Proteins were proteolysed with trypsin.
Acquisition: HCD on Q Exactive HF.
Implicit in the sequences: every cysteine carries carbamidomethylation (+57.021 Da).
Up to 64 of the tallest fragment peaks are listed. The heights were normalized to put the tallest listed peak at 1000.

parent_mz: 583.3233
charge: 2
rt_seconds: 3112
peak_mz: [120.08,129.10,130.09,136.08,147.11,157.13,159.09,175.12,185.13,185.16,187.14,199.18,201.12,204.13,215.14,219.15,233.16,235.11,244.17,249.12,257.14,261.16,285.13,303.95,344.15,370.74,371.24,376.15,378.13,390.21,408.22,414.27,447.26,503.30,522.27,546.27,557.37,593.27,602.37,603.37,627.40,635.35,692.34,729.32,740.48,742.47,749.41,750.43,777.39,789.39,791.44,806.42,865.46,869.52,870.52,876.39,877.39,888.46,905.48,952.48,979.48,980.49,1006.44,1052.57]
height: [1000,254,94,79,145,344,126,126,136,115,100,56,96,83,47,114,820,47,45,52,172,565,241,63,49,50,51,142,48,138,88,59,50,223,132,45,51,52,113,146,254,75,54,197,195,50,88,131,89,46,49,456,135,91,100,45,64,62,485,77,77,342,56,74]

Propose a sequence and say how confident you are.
{"LFVGNLNFNK": "confident"}

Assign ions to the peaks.
120.08,F immonium
129.10,y(1)-H2O
130.09,y(1)-NH3
147.11,y(1)
233.16,a(2)
261.16,b(2)
408.22,y(3)
522.27,y(4)
635.35,y(5)
789.39,y(7)-NH3
806.42,y(7)
888.46,b(8)-NH3
905.48,b(8)

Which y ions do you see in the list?
y1, y3, y4, y5 and y7.

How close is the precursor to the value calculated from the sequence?
The calculated m/z equals 583.3218; accordingly, the error equals +2.5 ppm.